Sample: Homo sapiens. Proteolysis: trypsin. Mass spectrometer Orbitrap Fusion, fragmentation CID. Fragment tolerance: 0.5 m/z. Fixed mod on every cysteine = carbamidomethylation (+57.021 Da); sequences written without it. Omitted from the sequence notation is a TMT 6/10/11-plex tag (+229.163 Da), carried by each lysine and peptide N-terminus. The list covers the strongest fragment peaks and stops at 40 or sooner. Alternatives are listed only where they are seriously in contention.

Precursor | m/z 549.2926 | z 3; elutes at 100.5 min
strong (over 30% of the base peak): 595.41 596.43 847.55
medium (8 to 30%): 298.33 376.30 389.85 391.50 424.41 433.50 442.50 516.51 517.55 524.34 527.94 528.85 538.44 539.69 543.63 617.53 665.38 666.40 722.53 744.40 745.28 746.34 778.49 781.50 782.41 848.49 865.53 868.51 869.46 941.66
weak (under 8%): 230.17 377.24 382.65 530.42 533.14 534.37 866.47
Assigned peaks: y5 = 595.41, y5^2+ = 298.33, y6 = 781.50, y6^2+ = 391.50, y7 = 868.51, b5 = 778.49, b6 = 865.53, b6^2+ = 433.50, b6-H2O = 847.55, b6-H2O^2+ = 424.41, b7-H2O^2+ = 517.55, b4 or y11^2+ = 665.38, p-H2O^3+ = 543.63, y5 13C = 596.43, y6 13C = 782.41, b6-H2O 13C = 848.49, b6 13C = 866.47
Assignment: SFSNISWPSHVR [high]
Modified residues: only the fixed ones | Calculated mass: 1644.8575 Da | Precursor error: -0.9 ppm | Matched intensity: 62% | Cleavages seen: 3 of 11 | Protein: Leucine-rich repeats and immunoglobulin-like domains protein 3 (LRIG3, Q6UXM1) | Location: 984-995 | Neutral mass: 1644.856 Da | Stretches of unproven order: S1-I5, P8-R12